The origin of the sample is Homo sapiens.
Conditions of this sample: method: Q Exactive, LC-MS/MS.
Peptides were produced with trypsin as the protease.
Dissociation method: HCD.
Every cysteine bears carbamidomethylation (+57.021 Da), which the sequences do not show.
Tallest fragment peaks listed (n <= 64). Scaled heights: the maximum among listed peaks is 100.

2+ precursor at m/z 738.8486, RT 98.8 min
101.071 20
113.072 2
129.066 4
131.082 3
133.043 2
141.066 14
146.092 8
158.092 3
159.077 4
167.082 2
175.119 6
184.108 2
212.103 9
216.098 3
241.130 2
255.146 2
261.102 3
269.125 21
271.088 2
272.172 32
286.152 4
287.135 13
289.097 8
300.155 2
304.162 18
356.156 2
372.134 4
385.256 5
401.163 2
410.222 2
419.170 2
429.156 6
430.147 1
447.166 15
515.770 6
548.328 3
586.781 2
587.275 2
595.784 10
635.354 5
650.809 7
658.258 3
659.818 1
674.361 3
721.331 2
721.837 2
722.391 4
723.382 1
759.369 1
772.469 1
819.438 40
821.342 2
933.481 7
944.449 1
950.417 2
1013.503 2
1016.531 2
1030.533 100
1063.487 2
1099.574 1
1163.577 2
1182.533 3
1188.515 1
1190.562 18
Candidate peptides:
1. GTQCPNPSSYIPR: 99%
Calculated mass: 1475.6827 Da
Precursor mass error: -0.0 ppm
Intensity explained: 83%
Backbone bonds with an ion: 10 of 12
Neutral mass: 1475.683 Da
Residues the ladder does not order: G1-T2, S9-Y10
Ions assigned: Q immonium at 101.071; a2 at 131.082; C(cam) immonium at 133.043; b2-H2O at 141.066; y1-NH3 at 158.092; b2 at 159.077; y1 at 175.119; int. PN-CO at 184.108; int. PN at 212.103; y2-NH3 at 255.146; int. QC-CO at 261.102; b3-H2O at 269.125; y2 at 272.172; b3 at 287.135; int. QC at 289.097; int. CPN at 372.134; y3 at 385.256; y7++ at 410.222; a4 at 419.170; b4-H2O at 429.156; b4 at 447.166; y9++ at 515.770; y10-H2O++ at 586.781; y10-NH3++ at 587.275; y10++ at 595.784; y5 at 635.354; y11-H2O++ at 650.809; b6 at 658.258; y11++ at 659.818; y6 at 722.391; y7 at 819.438; y8 at 933.481; y9-NH3 at 1013.503; y9 at 1030.533; y10 at 1190.562